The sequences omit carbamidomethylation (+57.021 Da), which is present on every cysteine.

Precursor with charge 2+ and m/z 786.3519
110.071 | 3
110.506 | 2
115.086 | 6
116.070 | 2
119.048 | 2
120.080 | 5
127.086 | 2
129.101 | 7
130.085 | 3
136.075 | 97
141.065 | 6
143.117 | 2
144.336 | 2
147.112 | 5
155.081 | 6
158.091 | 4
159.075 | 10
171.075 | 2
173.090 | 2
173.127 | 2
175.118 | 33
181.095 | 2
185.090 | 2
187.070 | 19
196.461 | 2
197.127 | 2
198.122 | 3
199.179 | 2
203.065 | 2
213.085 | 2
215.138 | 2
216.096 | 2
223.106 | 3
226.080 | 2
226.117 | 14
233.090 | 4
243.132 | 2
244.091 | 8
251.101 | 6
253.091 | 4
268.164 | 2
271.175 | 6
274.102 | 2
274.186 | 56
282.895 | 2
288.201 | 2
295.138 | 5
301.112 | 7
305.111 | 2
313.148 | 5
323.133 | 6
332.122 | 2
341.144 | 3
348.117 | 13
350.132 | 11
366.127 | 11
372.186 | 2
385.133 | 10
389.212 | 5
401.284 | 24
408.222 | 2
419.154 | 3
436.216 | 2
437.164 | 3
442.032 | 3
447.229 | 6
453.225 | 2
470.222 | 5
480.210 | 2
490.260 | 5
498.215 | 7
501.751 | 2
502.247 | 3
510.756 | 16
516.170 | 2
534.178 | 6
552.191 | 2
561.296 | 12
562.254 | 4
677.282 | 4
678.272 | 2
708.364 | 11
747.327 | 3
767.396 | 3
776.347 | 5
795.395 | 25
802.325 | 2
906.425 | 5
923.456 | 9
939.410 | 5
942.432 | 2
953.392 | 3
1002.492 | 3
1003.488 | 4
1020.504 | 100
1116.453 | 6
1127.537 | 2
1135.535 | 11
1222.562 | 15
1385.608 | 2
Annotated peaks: 175.118 [y_1 +R] | 274.186 [y_2 +V] | 389.212 [y_3 +D] | 490.260 [y_4 +T] | 561.296 [y_5 +A] | 708.364 [y_6 +F] | 795.395 [y_7 +S] | 923.456 [y_8 +Q] | 1020.504 [y_9 +P] | 510.756 [y_9++] | 1135.535 [y_10 +D] | 1222.562 [y_11 +S] | 187.070 [b_2 +GE] | 350.132 [b_3 +Y] | 437.164 [b_4 +S] | 552.191 [b_5 +D] | 158.091 [y_1-NH3] | 372.186 [y_3-NH3] | 906.425 [y_8-NH3] | 453.225 [y_8-H2O++] | 1002.492 [y_9-H2O] | 1003.488 [y_9-NH3] | 501.751 [y_9-H2O++] | 502.247 [y_9-NH3++] | 332.122 [b_3-H2O] | 419.154 [b_4-H2O] | 534.178 [b_5-H2O] | 159.075 [a_2] | 155.081 [AT-H2O internal] | 173.090 [AT internal] | 185.090 [DP-CO internal] | 198.122 [PQ-CO internal] | 203.065 [SD internal] | 213.085 [DP internal] | 216.096 [QS internal] | 223.106 [YS-CO internal] | 226.117 [PQ internal] | 233.090 [YS-H2O internal] | 251.101 [YS internal] | 295.138 [PQS-H2O internal] | 313.148 [PQS internal] | 341.144 [DPQ internal] | 348.117 [YSD-H2O internal] | 366.127 [YSD internal] | 120.080 [immonium F] | 136.075 [immonium Y]
Proposed peptide: GEYSDPQSFATDVR
Confidence: very strong
PTMs: none
Chemical formula: C67H98N18O26
Share of listed intensity explained: 73%
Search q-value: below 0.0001
Measured neutral mass: 1570.689 Da
Stretches of unproven order: G1-E2

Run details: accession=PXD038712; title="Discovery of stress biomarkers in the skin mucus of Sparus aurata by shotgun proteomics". Source species: Sparus aurata. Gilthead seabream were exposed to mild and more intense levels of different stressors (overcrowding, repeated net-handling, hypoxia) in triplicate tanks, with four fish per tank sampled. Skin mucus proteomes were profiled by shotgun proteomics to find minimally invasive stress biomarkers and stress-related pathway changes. Conditions of this sample: material: skin mucus; treatment: hypoxia. The protease used was trypsin. Source instrument: Q Exactive.